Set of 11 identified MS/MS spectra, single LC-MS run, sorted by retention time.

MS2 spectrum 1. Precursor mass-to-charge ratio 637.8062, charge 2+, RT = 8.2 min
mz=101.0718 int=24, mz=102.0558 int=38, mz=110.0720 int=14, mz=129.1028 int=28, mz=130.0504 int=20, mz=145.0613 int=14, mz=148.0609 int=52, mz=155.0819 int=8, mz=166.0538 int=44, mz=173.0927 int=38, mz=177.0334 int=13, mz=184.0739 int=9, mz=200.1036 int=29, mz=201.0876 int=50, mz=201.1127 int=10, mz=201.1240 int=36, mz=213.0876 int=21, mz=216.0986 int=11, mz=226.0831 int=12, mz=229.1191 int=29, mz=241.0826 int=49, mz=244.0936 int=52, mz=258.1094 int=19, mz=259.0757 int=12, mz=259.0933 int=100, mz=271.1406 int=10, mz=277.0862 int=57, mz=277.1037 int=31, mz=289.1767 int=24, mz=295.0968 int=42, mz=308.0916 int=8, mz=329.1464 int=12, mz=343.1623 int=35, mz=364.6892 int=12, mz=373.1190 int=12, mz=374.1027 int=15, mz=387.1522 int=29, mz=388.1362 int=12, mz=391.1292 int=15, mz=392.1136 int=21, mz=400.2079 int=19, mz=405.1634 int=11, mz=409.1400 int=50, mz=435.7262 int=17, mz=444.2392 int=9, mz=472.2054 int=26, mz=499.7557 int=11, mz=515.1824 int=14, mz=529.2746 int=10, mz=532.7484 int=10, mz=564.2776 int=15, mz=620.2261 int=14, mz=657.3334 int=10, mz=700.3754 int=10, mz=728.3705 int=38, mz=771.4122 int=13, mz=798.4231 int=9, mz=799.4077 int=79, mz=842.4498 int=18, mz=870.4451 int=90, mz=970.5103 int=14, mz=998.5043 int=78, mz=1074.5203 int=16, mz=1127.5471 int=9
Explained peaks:
- y1 +E, 148.0609
- y2 +E, 277.1037
- y3 +Q, 405.1634
- y10, 1074.5203
- b2 +AE, 201.0876
- b5 +ATR, 529.2746
- b6 +Q, 657.3334
- b7 +A, 728.3705
- b7(2+), 364.6892
- b8 +A, 799.4077
- b8(2+), 400.2079
- b9 +A, 870.4451
- b9(2+), 435.7262
- b10 +Q, 998.5043
- b10(2+), 499.7557
- b11 +E, 1127.5471
- b11(2+), 564.2776
- y1-H2O, 130.0504
- y2-H2O, 259.0933
- y3-H2O, 387.1522
- y3-NH3, 388.1362
- a2, 173.0927
- a7, 700.3754
- a8, 771.4122
- a9, 842.4498
- a10, 970.5103
- int(QA), 200.1036
- int(QE), 258.1094
- int(QAA), 271.1406
- int(AQE), 329.1464
- imm. Q, 101.0718
- imm. E, 102.0558
Match: AEATRQAAAQEE
ID confidence: secure
Chemical formula: C50H83N17O22; Theoretical neutral mass: 1273.5899 Da; Intensity explained: 56%; Cleavages seen: 8 of 11; Measured neutral mass: 1273.598 Da

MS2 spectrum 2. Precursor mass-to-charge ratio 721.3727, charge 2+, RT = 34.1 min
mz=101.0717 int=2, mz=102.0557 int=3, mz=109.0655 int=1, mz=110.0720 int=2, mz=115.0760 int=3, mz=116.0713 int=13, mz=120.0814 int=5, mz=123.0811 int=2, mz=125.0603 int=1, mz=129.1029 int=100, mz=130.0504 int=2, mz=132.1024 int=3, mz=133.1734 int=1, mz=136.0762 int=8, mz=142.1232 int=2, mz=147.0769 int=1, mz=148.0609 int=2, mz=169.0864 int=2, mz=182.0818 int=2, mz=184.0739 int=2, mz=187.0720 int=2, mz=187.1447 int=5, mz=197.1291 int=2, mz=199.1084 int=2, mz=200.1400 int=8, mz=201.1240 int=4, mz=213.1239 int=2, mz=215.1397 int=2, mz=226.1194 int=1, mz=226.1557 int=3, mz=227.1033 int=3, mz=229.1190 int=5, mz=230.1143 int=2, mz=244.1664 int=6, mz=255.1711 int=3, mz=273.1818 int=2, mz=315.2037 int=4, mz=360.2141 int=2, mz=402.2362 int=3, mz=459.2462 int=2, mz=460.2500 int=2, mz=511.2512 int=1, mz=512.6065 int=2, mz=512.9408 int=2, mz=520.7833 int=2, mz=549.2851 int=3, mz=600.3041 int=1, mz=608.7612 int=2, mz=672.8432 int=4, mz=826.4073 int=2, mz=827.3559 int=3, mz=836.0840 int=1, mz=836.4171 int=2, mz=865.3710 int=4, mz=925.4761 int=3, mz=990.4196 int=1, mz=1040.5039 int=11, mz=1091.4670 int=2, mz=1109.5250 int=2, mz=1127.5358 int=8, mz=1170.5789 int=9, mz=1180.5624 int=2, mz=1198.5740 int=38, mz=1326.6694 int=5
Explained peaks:
- y1 +P, 116.0713
- y2 +K, 244.1664
- y3 +A, 315.2037
- y4 +S, 402.2362
- b8, 826.4073
- b9 +V, 925.4761
- b10 +D, 1040.5039
- b11 +S, 1127.5358
- b12 +A, 1198.5740
- b13 +K, 1326.6694
- y2-H2O, 226.1557
- y12-H2O(2+), 600.3041
- b11-H2O, 1109.5250
- b12-H2O, 1180.5624
- a2, 197.1291
- a12, 1170.5789
- int(AGT), 230.1143
- imm. Q, 101.0717
- imm. E, 102.0557
Match: (-17.03)-QLAGTRESVDSAKP
ID confidence: probable
Chemical formula: C60H100N18O23; Theoretical neutral mass: 1440.7209 Da; Intensity explained: 36%; Cleavages seen: 6 of 13; Measured neutral mass: 1440.731 Da

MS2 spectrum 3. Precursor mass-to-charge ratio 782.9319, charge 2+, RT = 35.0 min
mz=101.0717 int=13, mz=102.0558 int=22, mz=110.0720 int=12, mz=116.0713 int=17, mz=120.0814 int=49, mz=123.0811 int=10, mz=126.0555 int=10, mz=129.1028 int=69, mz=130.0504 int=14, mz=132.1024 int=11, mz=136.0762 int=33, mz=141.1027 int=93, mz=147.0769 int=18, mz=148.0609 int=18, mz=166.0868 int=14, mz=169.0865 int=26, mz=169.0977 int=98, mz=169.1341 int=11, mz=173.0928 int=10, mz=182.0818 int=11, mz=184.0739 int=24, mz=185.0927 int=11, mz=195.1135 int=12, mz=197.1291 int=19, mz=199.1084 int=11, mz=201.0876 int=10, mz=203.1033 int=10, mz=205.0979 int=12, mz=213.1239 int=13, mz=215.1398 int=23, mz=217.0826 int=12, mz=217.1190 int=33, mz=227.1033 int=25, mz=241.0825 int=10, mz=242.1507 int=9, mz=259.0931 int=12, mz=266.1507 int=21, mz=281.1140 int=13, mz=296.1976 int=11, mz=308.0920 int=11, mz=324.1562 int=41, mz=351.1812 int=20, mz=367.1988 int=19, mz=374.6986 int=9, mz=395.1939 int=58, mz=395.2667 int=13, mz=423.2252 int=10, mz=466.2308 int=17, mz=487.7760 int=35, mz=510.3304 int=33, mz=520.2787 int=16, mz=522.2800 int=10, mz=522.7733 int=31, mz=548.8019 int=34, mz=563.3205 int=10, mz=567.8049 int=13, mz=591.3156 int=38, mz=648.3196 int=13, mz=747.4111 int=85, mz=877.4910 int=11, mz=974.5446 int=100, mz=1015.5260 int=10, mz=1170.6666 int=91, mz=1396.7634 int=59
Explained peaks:
- y2 +PT, 217.1190
- y9, 877.4910
- y10 +P, 974.5446
- y10(2+), 487.7760
- y12 +PV, 1170.6666
- y14 +PE, 1396.7634
- y15(2+) +P, 747.4111
- b2 +AP, 169.0977
- b3 +P, 266.1507
- b4 +E, 395.1939
- b6 +PV, 591.3156
- y1-H2O, 102.0558
- y2-H2O, 199.1084
- y4-H2O, 367.1988
- a2, 141.1027
- a6, 563.3205
- int(PV-CO), 169.1341
- int(PP), 195.1135
- int(PV), 197.1291
- int(PE), 227.1033
- int(PPE), 324.1562
- int(PEPV), 423.2252
- int(PPEPV), 520.2787
Match: APPEPVPPPRAAPAPT
ID confidence: probable
Chemical formula: C72H113N19O20; Theoretical neutral mass: 1563.8409 Da; Intensity explained: 56%; Cleavages seen: 7 of 15; Measured neutral mass: 1563.849 Da

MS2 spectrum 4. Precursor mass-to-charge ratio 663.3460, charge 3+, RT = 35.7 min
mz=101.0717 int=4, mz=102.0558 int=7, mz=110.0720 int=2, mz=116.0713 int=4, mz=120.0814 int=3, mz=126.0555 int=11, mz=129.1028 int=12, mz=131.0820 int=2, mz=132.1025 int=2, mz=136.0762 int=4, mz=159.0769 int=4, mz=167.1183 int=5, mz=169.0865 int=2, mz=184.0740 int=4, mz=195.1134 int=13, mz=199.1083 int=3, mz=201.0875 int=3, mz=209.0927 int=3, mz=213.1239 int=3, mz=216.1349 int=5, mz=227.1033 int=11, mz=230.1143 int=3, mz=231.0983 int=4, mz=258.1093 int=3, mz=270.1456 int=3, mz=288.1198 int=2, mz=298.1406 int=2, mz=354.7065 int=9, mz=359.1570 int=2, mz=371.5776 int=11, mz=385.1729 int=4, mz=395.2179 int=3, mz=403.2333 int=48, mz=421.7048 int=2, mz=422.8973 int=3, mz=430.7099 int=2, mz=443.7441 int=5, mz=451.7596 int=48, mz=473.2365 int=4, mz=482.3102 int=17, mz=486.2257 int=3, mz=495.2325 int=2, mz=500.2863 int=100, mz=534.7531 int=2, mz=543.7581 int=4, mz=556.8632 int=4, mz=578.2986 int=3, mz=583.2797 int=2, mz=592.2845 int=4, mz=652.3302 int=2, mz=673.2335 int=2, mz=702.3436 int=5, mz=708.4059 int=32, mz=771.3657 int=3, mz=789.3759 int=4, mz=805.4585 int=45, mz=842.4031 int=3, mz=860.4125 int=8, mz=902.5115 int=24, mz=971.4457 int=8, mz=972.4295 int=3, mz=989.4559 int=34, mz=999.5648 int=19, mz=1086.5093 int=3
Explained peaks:
- y1 +I, 132.1025
- y4 +PPR, 482.3102
- y6 +PE, 708.4059
- y6(2+), 354.7065
- y7 +P, 805.4585
- y7(2+), 403.2333
- y8 +P, 902.5115
- y8(2+), 451.7596
- y9 +P, 999.5648
- y9(2+), 500.2863
- b2 +SK, 216.1349
- b4 +QE, 473.2365
- b6 +TQ, 702.3436
- b7 +S, 789.3759
- b8 +A, 860.4125
- b8(2+), 430.7099
- b9 +E, 989.4559
- b9(2+), 495.2325
- b10 +P, 1086.5093
- b10(2+), 543.7581
- b11(2+) +P, 592.2845
- b2-NH3, 199.1083
- b7-H2O, 771.3657
- b8-H2O, 842.4031
- b8-H2O(2+), 421.7048
- b9-H2O, 971.4457
- b9-NH3, 972.4295
- b9-H2O(2+), 486.2257
- b10-H2O(2+), 534.7531
- b11-H2O(2+), 583.2797
- int(SA-CO), 131.0820
- int(SA), 159.0769
- int(PP-CO), 167.1183
- int(PP), 195.1134
- int(AE), 201.0875
- int(EP-H2O), 209.0927
- int(EP), 227.1033
- int(TQ), 230.1143
- int(ET), 231.0983
- int(QE), 258.1093
- int(SAE), 288.1198
- int(AEP), 298.1406
- int(QET), 359.1570
- int(SAEP), 385.1729
- imm. Q, 101.0717
- imm. E, 102.0558
Match: SKQETQSAEPPPPEPPRI
ID confidence: secure
Chemical formula: C86H138N24O30; Theoretical neutral mass: 1987.0011 Da; Intensity explained: 87%; Cleavages seen: 11 of 17; Measured neutral mass: 1987.016 Da

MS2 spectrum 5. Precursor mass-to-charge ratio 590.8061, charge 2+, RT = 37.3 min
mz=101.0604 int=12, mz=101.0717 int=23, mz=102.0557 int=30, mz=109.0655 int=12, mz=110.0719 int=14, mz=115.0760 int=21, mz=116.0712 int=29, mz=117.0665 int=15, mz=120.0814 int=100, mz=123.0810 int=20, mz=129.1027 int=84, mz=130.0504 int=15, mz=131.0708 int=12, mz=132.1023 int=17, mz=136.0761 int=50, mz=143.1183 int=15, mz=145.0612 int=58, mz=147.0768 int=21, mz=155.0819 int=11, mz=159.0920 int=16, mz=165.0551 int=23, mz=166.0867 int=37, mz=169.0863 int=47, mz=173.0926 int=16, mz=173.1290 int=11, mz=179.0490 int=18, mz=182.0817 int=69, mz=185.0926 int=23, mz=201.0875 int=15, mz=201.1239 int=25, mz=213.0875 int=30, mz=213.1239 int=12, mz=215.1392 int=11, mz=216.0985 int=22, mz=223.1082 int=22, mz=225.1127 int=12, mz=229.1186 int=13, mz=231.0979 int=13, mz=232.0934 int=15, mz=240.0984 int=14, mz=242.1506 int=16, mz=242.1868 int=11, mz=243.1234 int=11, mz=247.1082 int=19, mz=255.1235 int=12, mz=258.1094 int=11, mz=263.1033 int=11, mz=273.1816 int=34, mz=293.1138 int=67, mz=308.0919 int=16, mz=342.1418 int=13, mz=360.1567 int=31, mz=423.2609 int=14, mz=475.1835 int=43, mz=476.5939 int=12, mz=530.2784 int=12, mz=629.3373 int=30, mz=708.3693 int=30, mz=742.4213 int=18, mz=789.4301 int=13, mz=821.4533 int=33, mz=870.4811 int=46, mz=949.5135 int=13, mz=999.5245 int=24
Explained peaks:
- y1 +Y, 182.0817
- y5, 708.3693
- y6 +L, 821.4533
- y7 +Q, 949.5135
- b2 +SG, 145.0612
- b3 +S, 232.0934
- b4 +Q, 360.1567
- b6 +LR, 629.3373
- b7 +I, 742.4213
- b8 +Q, 870.4811
- b9 +E, 999.5245
- y2-H2O, 293.1138
- b4-H2O, 342.1418
- a2, 117.0665
- imm. Q, 101.0717
- imm. E, 102.0557
- imm. Y, 136.0761
Match: SGSQLRIQEY
ID confidence: secure
Chemical formula: C50H81N15O18; Theoretical neutral mass: 1179.5884 Da; Intensity explained: 36%; Cleavages seen: 8 of 9; Measured neutral mass: 1179.598 Da

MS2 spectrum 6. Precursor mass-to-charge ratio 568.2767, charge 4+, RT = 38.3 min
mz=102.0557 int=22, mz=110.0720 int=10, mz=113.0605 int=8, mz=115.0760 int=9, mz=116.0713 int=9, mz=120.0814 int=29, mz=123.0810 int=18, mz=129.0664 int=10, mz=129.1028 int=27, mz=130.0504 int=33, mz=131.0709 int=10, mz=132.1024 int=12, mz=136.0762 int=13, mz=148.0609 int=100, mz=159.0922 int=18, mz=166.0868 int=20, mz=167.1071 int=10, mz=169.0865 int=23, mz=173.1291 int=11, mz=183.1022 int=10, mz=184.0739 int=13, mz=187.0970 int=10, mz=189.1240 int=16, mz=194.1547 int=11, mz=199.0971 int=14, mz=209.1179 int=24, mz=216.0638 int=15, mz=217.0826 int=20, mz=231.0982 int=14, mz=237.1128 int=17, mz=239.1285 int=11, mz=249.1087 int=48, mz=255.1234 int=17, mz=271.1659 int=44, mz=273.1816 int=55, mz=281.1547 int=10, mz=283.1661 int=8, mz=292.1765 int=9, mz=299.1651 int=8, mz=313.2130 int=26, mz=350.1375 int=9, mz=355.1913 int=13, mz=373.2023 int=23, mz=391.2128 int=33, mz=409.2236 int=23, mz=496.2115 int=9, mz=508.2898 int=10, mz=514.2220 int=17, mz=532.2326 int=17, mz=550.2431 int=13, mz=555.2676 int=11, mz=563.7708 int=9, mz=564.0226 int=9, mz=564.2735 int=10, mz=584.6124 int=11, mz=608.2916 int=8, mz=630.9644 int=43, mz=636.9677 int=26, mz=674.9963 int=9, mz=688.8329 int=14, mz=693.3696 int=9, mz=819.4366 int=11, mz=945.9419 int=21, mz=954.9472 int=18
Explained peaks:
- y1 +E, 148.0609
- y2 +T, 249.1087
- b4, 514.2220
- b12(2+), 688.8329
- b14(3+) +WT, 555.2676
- b17(2+) +SAS, 954.9472
- b17(3+), 636.9677
- y1-H2O, 130.0504
- y2-H2O, 231.0982
- b4-H2O, 496.2115
- b17-H2O(2+), 945.9419
- p-H2O(4+), 563.7708
- p-NH3(4+), 564.0226
- imm. E, 102.0557
- imm. H, 110.0720
- imm. W, 159.0922
- p-NH3(4+) M+1, 564.2735
Match: (+42.01)-ADERKDEGKAPHWTSASLTE
ID confidence: probable
Chemical formula: C96H148N28O36; Theoretical neutral mass: 2269.0611 Da; Intensity explained: 33%; Cleavages seen: 6 of 19; Measured neutral mass: 2269.078 Da

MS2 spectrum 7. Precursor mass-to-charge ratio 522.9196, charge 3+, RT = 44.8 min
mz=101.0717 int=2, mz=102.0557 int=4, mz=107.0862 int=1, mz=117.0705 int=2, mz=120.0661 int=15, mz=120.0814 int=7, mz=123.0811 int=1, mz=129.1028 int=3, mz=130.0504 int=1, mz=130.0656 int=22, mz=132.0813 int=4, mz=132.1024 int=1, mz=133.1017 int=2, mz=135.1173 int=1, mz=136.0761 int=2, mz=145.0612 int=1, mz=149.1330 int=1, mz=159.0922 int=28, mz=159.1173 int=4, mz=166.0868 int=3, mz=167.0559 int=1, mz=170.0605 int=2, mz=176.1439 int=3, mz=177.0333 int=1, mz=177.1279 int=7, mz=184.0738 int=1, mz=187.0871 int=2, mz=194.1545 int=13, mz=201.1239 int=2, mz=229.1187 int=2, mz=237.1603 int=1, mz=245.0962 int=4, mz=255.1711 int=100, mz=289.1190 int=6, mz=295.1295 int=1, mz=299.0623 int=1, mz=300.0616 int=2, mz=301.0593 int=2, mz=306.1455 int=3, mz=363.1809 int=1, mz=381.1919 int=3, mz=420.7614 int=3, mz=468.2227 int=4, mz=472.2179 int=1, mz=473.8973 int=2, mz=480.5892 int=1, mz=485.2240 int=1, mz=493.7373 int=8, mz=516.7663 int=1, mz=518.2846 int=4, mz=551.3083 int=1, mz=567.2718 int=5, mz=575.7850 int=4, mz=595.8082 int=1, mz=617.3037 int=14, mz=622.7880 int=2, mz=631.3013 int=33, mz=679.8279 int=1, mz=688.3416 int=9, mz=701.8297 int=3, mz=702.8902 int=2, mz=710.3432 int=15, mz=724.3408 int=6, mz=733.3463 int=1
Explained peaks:
- y1 +T, 120.0661
- y2 +W, 306.1455
- b8(2+), 493.7373
- b9(2+) +F, 567.2718
- b10(2+) +Q, 631.3013
- b11(2+) +W, 724.3408
- y1-H2O, 102.0557
- b8-NH3(2+), 485.2240
- b10-NH3(2+), 622.7880
- imm. Q, 101.0717
- imm. F, 120.0814
- imm. W, 159.0922
Match: NDRTVERDFQWT
ID confidence: probable
Chemical formula: C67H99N21O23; Theoretical neutral mass: 1565.7223 Da; Intensity explained: 29%; Cleavages seen: 4 of 11; Measured neutral mass: 1565.737 Da

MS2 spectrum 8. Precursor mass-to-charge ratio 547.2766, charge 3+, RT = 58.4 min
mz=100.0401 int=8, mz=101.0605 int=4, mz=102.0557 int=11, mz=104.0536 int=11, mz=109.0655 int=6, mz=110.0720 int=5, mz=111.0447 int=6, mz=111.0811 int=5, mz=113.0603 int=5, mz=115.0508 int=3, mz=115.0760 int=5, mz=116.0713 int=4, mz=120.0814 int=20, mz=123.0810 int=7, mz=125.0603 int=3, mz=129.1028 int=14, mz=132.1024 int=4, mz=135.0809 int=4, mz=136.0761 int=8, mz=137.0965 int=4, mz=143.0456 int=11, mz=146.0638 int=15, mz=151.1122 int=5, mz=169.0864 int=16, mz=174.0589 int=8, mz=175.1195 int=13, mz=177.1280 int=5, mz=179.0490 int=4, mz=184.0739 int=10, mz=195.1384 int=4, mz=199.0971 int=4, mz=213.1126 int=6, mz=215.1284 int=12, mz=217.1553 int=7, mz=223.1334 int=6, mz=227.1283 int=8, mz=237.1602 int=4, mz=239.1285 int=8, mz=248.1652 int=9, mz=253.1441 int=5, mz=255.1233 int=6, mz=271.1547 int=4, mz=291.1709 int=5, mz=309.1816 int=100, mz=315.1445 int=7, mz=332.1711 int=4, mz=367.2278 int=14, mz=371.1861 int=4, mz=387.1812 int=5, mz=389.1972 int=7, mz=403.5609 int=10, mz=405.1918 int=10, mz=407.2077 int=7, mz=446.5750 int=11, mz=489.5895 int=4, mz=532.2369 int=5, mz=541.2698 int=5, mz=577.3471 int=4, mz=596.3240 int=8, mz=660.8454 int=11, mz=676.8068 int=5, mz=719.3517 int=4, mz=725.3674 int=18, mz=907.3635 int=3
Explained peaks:
- y1 +R, 175.1195
- y5, 577.3471
- y6(2+) +R, 367.2278
- y10(3+), 403.5609
- y11(3+) +E, 446.5750
- y12(3+) +E, 489.5895
- b1 +(+42.01)-M, 174.0589
- b7, 907.3635
- b8(2+) +R, 532.2369
- b11(2+) +AAF, 676.8068
- y10-NH3(2+), 596.3240
- y11-NH3(2+), 660.8454
- y12-NH3(2+), 725.3674
- a1, 146.0638
- p-H2O(3+), 541.2698
- imm. E, 102.0557
- imm. M, 104.0536
- imm. F, 120.0814
Match: (+42.01)-MEEGFRDRAAFIR
ID confidence: probable
Chemical formula: C71H110N22O21S; Theoretical neutral mass: 1638.7937 Da; Intensity explained: 31%; Cleavages seen: 7 of 12; Measured neutral mass: 1638.808 Da

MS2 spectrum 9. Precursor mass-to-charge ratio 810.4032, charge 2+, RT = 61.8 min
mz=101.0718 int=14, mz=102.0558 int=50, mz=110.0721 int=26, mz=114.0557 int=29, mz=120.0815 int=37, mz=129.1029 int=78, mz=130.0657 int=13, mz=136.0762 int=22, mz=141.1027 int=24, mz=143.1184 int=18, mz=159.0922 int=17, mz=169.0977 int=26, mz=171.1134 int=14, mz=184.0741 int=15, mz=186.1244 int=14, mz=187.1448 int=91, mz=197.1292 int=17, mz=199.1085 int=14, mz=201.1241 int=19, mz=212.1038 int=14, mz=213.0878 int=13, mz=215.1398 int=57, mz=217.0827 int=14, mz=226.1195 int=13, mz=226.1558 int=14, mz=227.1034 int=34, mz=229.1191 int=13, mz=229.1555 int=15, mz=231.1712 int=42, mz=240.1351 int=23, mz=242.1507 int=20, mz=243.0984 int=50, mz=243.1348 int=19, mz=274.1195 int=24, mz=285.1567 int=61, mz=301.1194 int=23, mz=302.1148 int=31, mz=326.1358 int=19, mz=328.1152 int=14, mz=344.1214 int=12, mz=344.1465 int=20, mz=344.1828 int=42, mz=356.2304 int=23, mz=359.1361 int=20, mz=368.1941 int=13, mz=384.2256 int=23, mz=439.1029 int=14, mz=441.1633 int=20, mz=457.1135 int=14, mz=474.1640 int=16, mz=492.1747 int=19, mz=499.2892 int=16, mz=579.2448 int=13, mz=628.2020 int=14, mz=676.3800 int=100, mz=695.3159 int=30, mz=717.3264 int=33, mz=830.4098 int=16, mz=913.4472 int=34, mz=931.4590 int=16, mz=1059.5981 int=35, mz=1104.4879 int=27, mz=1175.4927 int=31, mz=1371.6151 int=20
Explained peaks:
- y2 +LV, 231.1712
- b1 +(+42.01)-A, 114.0557
- b2 +E, 243.0984
- b3 +T, 344.1465
- b10, 1175.4927
- b12(2+) +IT, 695.3159
- b3-H2O, 326.1358
- b4-H2O, 441.1633
- b10-H2O(2+), 579.2448
- b12-H2O, 1371.6151
- imm. Q, 101.0718
- imm. E, 102.0558
Match: (+42.01)-AETDPKTM(+15.99)QDITLV
ID confidence: probable
Chemical formula: C68H114N16O27S; Theoretical neutral mass: 1618.7760 Da; Intensity explained: 20%; Cleavages seen: 5 of 13; Measured neutral mass: 1618.792 Da

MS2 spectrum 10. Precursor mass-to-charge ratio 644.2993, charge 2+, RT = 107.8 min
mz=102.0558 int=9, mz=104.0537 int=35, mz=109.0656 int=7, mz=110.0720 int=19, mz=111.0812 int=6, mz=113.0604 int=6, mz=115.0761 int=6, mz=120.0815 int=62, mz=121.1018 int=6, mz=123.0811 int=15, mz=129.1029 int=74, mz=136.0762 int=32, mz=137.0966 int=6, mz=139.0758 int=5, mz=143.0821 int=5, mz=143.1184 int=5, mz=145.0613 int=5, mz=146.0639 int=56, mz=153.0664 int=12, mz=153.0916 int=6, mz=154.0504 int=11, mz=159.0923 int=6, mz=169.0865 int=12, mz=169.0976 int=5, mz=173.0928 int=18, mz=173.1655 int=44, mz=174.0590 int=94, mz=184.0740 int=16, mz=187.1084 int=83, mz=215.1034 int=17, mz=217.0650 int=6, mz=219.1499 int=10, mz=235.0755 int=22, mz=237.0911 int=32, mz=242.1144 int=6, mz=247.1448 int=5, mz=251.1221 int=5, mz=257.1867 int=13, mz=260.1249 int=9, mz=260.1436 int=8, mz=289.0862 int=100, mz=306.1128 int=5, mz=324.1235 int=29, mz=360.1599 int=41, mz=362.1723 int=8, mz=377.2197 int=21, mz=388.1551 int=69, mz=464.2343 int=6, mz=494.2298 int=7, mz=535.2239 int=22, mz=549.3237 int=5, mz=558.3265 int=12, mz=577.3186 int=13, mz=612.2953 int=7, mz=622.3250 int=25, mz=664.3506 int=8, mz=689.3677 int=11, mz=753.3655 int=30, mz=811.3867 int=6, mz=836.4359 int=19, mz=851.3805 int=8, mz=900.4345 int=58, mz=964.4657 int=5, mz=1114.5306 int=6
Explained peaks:
- y2 +M(+15.99)A, 237.0911
- y3 +S, 324.1235
- y5 +GL, 494.2298
- y6 +K, 622.3250
- y7 +M, 753.3655
- y8 +F, 900.4345
- y10 +DV, 1114.5306
- b1 +(+42.01)-M, 174.0590
- b2 +D, 289.0862
- b3 +V, 388.1551
- b4 +F, 535.2239
- b7 +MKG, 851.3805
- b8 +L, 964.4657
- y2-CH4SO, 173.0928
- y3-CH4SO, 260.1249
- y3-H2O, 306.1128
- y6-CH4SO, 558.3265
- y7-CH4SO, 689.3677
- y8-CH4SO, 836.4359
- a1, 146.0639
- a3, 360.1599
- p-CH4SO(2+), 612.2953
- int(DV-CO), 187.1084
- int(DV), 215.1034
- int(SM(+15.99)-H2O), 217.0650
- int(VF-CO), 219.1499
- int(SM(+15.99)), 235.0755
- int(VF), 247.1448
- int(MK), 260.1436
- int(DVF), 362.1723
- int(FMKG), 464.2343
- imm. M, 104.0537
- imm. F, 120.0815
Match: (+42.01)-MDVFMKGLSM(+15.99)A
ID confidence: secure
Chemical formula: C55H90N12O17S3; Theoretical neutral mass: 1286.5709 Da; Intensity explained: 70%; Cleavages seen: 9 of 10; Measured neutral mass: 1286.584 Da

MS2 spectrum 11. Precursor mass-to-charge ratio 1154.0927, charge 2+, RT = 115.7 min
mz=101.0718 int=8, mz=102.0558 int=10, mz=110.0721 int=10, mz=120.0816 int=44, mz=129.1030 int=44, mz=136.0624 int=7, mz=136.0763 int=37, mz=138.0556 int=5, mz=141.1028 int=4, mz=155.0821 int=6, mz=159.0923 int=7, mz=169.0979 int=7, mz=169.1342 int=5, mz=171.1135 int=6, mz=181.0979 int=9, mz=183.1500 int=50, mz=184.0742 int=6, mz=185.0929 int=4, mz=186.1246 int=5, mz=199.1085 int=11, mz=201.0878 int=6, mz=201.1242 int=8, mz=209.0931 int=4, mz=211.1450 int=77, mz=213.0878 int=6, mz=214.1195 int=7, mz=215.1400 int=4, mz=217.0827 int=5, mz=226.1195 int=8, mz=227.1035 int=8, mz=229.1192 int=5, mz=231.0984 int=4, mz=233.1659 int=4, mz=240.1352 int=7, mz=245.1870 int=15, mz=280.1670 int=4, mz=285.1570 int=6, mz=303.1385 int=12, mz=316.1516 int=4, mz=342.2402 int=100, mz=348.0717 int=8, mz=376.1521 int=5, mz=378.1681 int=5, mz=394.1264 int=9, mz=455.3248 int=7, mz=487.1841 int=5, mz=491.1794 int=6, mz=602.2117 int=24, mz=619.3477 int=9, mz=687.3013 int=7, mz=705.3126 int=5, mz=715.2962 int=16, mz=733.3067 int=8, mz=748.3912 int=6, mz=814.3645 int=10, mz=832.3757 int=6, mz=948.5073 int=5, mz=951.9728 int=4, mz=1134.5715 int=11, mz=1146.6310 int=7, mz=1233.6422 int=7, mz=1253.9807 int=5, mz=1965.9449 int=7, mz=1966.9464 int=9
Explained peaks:
- y2 +LL, 245.1870
- y3 +P, 342.2402
- y4 +I, 455.3248
- b2 +EP, 227.1035
- b6, 733.3067
- b7 +V, 832.3757
- b17, 1965.9449
- b2-H2O, 209.0931
- b4-H2O, 487.1841
- b5-H2O, 602.2117
- b6-H2O, 715.2962
- b7-H2O, 814.3645
- a1, 102.0558
- a2, 199.1085
- a6, 705.3126
- int(IP-CO), 183.1500
- int(TV), 201.1242
- int(IP), 211.1450
- int(ET-H2O), 213.0878
- int(DI), 229.1192
- int(ET), 231.0984
- int(PYD), 376.1521
- int(TEF), 378.1681
- int(YDD), 394.1264
- int(PYDD), 491.1794
- imm. F, 120.0816
- imm. Y, 136.0763
- b17 M+1, 1966.9464
Match: EPYDDIVGETVEKTEFIPLL
ID confidence: probable
Chemical formula: C106H163N21O36; Theoretical neutral mass: 2306.1570 Da; Intensity explained: 65%; Cleavages seen: 6 of 19; Measured neutral mass: 2306.171 Da

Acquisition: The sample was taken from Mus musculus. Protease digestion: not performed. Fragment ions were generated by HCD.